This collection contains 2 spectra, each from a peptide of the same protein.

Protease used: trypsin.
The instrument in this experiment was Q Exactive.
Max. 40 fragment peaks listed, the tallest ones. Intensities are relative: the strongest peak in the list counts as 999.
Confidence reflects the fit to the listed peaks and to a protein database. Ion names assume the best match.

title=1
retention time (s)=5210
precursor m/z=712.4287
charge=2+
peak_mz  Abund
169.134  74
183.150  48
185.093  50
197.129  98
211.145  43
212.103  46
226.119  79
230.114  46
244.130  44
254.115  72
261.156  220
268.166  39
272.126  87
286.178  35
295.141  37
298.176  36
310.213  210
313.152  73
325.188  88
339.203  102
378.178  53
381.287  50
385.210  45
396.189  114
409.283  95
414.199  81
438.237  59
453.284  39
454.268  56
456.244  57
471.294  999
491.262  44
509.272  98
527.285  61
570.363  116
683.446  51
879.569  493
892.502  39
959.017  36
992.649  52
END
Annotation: int(PV-CO) (169.13) | int(LP-CO) (183.15) | int(PV) (197.13) | int(LP) (211.15) | b3-H2O (212.10) | b3 (230.11) | y2-NH3 (244.13) | y2 (261.16) | int(LPV) (310.21) | b4-H2O (313.15) | int(PIN) (325.19) | int(PVLV) (409.28) | b5-H2O (414.20) | y4-H2O (453.28) | y4-NH3 (454.27) | y4 (471.29) | b6-H2O (527.29) | y5 (570.36) | y6 (683.45) | y8 (879.57) | y9 (992.65)
First choice: AASTTLPVLVPINK 99%

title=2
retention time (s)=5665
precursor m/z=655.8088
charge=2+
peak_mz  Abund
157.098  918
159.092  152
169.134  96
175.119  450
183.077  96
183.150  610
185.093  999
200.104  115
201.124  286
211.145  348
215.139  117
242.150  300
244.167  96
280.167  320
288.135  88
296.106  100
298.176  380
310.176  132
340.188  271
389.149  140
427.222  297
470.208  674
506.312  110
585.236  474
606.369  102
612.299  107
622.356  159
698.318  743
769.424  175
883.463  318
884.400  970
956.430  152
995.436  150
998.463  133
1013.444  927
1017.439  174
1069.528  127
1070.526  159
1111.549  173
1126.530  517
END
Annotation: a2 (157.10) | immonium W (159.09) | int(PI-CO) (183.15) | b2 (185.09) | int(PI) (211.15) | b3-H2O (280.17) | b3 (298.18) | y2 (310.18) | int(PIE) (340.19) | int(LDC[+57.0215]) (389.15) | b4 (427.22) | y3 (470.21) | y4 (585.24) | y9 2+ (612.30) | y5 (698.32) | y6 (884.40) | y7-H2O (995.44) | y7 (1013.44) | y8 (1126.53)
First choice: SPIEWLDC[+57.0215]YK 99%

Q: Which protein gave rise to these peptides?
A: Glycoside hydrolase family 5 domain-containing protein (THAPSDRAFT_25507, B8LDK2, Thalassiosira pseudonana).

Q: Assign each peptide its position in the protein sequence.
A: AASTTLPVLVPINK (280-293), SPIEWLDCYK (346-355).

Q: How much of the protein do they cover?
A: 24/565 residues (4%).